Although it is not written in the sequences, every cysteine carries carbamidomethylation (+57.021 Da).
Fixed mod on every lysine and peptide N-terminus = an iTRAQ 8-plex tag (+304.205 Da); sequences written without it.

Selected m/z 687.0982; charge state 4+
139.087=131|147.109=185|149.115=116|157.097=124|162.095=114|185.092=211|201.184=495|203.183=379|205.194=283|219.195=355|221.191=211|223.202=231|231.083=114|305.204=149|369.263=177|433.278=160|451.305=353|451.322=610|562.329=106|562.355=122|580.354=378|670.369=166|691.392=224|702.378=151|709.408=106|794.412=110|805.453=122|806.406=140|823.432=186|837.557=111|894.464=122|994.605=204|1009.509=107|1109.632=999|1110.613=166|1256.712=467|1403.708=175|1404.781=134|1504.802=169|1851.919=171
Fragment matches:
mz,ion
451.322,y1 +K
580.354,y2 +E
709.408,y3 +E
823.432,y4 +N
1009.509,y6 +DA
369.263,b1++ +K
994.605,b3 +QE
1109.632,b4 +D
1256.712,b5 +F
702.378,b6++ +M[Oxidation]
1504.802,b7 +T
1851.919,b10 +TMD
562.355,y2-H2O
691.392,y3-H2O
806.406,y4-NH3
794.412,b8-H2O++
ID: KQEDFM[Oxidation]TTMDANEEK
Match confidence: 98%
PTMs: oxidation on M6 | Chemical formula: C95[13C]21H189N28[15N]3O40S2 | Mass error: -4.7 ppm | Explained intensity: 48% | Bonds covered: 12 of 14 | From protein: Spectrin beta chain (SPTBN1, A0ABI7VQT8) | Residues: 1210-1224 | Residues the ladder does not order: Q2-E3, T8-M9

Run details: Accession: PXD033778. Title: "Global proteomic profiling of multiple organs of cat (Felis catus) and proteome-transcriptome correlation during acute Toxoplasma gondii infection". Sample source (organism): Felis catus. Sample details: time: 7 days post-infection. enzyme=trypsin. Recorded on TripleTOF 5600.